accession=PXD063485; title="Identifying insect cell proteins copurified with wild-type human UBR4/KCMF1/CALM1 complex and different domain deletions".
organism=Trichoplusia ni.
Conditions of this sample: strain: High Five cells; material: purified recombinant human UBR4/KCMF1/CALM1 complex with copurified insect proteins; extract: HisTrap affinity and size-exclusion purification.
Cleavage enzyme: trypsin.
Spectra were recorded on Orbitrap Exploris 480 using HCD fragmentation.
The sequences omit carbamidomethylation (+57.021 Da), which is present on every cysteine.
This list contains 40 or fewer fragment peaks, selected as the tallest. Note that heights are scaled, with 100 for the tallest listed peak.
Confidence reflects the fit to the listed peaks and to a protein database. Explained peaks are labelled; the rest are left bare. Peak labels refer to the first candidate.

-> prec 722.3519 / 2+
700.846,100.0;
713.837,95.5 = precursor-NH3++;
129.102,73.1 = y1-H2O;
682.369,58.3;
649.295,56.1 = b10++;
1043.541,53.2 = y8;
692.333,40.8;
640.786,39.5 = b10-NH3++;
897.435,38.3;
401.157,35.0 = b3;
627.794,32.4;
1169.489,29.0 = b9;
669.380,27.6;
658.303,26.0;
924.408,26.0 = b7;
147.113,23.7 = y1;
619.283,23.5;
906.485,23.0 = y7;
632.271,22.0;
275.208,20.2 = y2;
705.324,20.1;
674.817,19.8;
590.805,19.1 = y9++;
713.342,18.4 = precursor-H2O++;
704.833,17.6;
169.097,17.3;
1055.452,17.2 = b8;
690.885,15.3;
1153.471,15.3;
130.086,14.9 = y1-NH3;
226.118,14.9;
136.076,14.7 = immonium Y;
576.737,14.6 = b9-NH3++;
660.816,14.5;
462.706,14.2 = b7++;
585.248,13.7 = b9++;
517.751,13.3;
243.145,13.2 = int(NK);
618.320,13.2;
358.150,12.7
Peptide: (+43.01)-GYHHRTEMNKK
Assignment confidence: 0.85
Runners-up: other 0.15
Molecular formula: C60H94N22O18S
Calculated mass: 1442.6837 Da
Error: +3.8 ppm
Cleavages seen: 7 of 10
From protein: 60S ribosomal protein L3 (LOC113506956, A0A7E5WYP5)
Residues: 273-283
Taxon: Trichoplusia ni